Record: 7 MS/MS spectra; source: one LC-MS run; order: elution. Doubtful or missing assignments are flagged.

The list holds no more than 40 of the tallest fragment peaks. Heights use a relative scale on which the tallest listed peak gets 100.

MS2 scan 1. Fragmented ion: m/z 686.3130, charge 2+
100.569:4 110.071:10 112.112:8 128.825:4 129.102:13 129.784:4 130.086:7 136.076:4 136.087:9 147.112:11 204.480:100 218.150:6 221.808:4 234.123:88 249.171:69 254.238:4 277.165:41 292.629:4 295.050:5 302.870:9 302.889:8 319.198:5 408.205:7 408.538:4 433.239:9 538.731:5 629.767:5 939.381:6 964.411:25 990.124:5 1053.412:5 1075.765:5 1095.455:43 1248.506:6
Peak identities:
110.071,H immonium
112.112,a1
129.102,y1-18
130.086,y1-17
147.112,y1
218.150,y2
249.171,a2
277.165,b2
319.198,y3
408.205,b3
433.239,y4
939.381,b8
964.411,y9
1053.412,b9
1095.455,y10
Top hit: (+26)-IHMGNC(cam)AENTAK (65%) or other (35%)
Precursor neutral mass: 1370.611 Da

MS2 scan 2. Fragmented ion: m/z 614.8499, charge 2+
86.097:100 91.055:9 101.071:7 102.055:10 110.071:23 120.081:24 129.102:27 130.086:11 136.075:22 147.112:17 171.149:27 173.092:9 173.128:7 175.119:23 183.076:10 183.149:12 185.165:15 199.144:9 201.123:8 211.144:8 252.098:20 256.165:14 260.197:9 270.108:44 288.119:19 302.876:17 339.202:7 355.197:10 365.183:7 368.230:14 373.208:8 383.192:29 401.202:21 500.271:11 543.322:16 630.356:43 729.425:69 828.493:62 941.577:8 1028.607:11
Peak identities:
86.097,L/I immonium
171.149,internal-VV-28
173.092,a2
173.128,internal-SI-28
175.119,y1
183.076,b2-18
183.149,internal-PI-28
199.144,internal-VV
201.123,internal-SI
211.144,internal-PI
270.108,b3-18
288.119,b3
368.230,y3-17
373.208,a4
383.192,b4-18
401.202,b4
500.271,b5
543.322,y5
630.356,y6
729.425,y7
828.493,y8
941.577,y9
1028.607,y10
Top hit: (ac)-ASSIVVSGTPIR (90%)
Molecular formula: C53H93N15O18
Theoretical neutral mass: 1227.6823 Da
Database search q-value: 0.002
Precursor neutral mass: 1227.685 Da

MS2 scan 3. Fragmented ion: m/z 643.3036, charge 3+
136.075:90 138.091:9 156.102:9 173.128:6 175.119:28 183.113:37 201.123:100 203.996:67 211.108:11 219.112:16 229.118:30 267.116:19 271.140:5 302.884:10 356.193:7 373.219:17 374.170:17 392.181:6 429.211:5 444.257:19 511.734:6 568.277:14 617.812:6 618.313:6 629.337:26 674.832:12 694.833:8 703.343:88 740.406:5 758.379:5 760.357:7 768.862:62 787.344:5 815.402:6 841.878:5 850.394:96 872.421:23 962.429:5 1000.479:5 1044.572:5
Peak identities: nothing assigned
Top hit: no reliable match
Precursor neutral mass: 1926.889 Da

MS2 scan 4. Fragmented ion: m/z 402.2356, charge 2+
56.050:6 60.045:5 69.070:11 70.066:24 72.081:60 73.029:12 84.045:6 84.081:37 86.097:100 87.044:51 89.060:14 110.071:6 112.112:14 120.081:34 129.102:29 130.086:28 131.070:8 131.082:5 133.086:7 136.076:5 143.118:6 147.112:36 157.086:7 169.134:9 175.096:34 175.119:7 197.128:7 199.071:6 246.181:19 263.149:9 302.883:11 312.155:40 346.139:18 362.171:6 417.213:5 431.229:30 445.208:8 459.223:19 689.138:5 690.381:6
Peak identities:
72.081,V immonium
84.081,K-17 immonium
86.097,L/I immonium
112.112,a1
120.081,F immonium
129.102,y1-18
130.086,y1-17
147.112,y1
169.134,a2
197.128,b2
246.181,y2
312.155,b3
362.171,internal-DFV
431.229,a4
459.223,b4
Top hit: (+26)-IGDFVVK (85%) or other (15%)
Theoretical neutral mass: 802.4589 Da
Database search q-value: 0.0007
Precursor neutral mass: 802.457 Da

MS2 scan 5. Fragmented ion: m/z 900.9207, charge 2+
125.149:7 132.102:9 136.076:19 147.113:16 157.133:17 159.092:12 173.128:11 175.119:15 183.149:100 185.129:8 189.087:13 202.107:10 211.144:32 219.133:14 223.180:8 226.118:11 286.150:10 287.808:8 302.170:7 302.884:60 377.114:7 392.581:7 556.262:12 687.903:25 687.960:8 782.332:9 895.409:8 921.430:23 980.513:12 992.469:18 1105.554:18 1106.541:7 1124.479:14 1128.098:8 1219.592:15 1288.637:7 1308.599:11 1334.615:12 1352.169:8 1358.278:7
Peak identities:
132.102,y1
157.133,internal-AL-28
183.149,a2
185.129,internal-AL
189.087,internal-TS
211.144,b2
219.133,y2
302.170,y3-18
377.114,internal-NDM(ox)
556.262,b5
921.430,b8
992.469,b9
1105.554,b10
1219.592,b11
1334.615,b12
Top hit: (+26)-AISEELDHALNDM(ox)TSI (80%) or other (20%)
Precursor neutral mass: 1799.827 Da

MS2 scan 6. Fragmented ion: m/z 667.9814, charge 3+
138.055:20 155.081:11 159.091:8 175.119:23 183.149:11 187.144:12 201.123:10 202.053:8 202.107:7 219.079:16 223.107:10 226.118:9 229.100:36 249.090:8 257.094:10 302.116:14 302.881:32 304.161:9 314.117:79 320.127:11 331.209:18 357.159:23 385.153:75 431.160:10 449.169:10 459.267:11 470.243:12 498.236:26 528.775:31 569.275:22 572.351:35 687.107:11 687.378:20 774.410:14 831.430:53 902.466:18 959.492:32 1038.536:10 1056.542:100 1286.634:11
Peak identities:
155.081,internal-PG
175.119,y1
219.079,internal-AM(ox)
226.118,internal-PGA
229.100,a2
249.090,internal-M(ox)T
257.094,b2
302.116,internal-AM(ox)T-18
314.117,b3
320.127,internal-AM(ox)T
331.209,y3
357.159,a4
385.153,b4
449.169,internal-AM(ox)TE
459.267,y4
470.243,a5
498.236,b5
528.775,y11^2
569.275,b6
572.351,y5
687.378,y6
774.410,y7
831.430,y8
902.466,y9
959.492,y10
1038.536,y11-18
1056.542,y11
1286.634,y13
Top hit: C(pyrocam)IGAIAM(ox)TEPGAGSDLQGVR (75%) or other (25%)
Precursor neutral mass: 2000.922 Da

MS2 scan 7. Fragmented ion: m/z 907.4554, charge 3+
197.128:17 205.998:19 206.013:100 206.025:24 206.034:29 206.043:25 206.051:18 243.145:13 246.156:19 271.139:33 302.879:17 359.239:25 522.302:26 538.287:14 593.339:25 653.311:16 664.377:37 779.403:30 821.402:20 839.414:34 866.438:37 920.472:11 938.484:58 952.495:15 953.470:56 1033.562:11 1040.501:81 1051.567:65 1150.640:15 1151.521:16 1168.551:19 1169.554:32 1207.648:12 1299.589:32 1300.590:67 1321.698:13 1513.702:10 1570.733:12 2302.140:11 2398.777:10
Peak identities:
197.128,b2
246.156,y2
271.139,internal-VGN
359.239,y3
522.302,y4
538.287,internal-PPETI
593.339,y5
653.311,internal-PPETID
664.377,y6
779.403,y7
821.402,b8-18
839.414,b8
866.438,y8
920.472,b9-18
938.484,b9
953.470,y9
1033.562,b10-18
1040.501,y10
1051.567,b10
1150.640,b11
1151.521,y11-18
1169.554,y11
1207.648,b12
1300.590,y12
1321.698,b13
1513.702,y14
1570.733,y15
Top hit: VPPETIDSVIVGNVMQ(deam)SSSDAAYLAR (85%) or VPPETIDSVIVGN(deam)VMQSSSDAAYLAR (5%)
Too few site-determining ions to place the modification firmly.
Molecular formula: C117H190N30O42S
Theoretical neutral mass: 2719.3375 Da
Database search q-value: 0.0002
Precursor neutral mass: 2719.344 Da

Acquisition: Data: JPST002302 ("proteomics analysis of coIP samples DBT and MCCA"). Biological source: Mus musculus. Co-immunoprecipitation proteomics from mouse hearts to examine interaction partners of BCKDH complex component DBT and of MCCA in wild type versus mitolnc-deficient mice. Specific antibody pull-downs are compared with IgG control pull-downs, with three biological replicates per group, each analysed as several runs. The sample: genotype: wild type; treatment: IgG control pull-down. Proteins were subjected to digestion with trypsin. Run on Q Exactive, fragmented with HCD.